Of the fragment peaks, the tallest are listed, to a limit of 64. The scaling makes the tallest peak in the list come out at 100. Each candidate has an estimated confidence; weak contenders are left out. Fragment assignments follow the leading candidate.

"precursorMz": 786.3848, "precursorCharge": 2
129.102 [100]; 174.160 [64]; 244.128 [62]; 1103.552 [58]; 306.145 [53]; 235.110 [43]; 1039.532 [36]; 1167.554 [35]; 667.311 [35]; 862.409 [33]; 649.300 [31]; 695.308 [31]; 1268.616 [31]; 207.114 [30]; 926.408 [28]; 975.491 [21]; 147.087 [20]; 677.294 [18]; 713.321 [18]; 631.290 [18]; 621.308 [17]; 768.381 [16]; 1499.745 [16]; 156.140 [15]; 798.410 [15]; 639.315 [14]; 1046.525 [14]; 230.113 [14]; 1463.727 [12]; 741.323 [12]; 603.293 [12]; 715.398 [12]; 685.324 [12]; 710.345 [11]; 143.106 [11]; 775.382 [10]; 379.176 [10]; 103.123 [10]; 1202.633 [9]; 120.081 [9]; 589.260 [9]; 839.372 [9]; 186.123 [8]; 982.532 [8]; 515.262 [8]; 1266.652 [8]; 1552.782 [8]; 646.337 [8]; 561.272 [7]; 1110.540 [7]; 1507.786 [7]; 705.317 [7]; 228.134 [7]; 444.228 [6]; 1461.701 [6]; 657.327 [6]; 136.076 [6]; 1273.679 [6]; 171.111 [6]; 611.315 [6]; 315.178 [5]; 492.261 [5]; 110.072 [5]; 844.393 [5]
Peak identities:
  120.08 Imm-F
  207.11 a2
  228.13 int AVG
  235.11 b2
  306.15 b3
  315.18 y3-64
  379.18 y3
  444.23 b5-18
  492.26 y4
  515.26 b6-18
  646.34 y6-64
  710.35 y6
  775.38 y7-64
  839.37 y7
  862.41 y8-64
  926.41 y8
  975.49 y9-64
  1046.53 y10-64
  1103.55 y11-64
  1110.54 y10
  1167.55 y11
First choice: SFAVGALSEM[Oxidation]ALGM[Oxidation]R, probability 99%
Elemental formula: C66H110N18O22S2
Theoretical neutral mass: 1570.7484 Da
Precursor mass error: +4.3 ppm
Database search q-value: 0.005
Precursor neutral mass: 1570.755 Da
Order taken from the database: S1-F2, A6-L7, M10-A11, G13-R15

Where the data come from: Digestion enzyme: trypsin.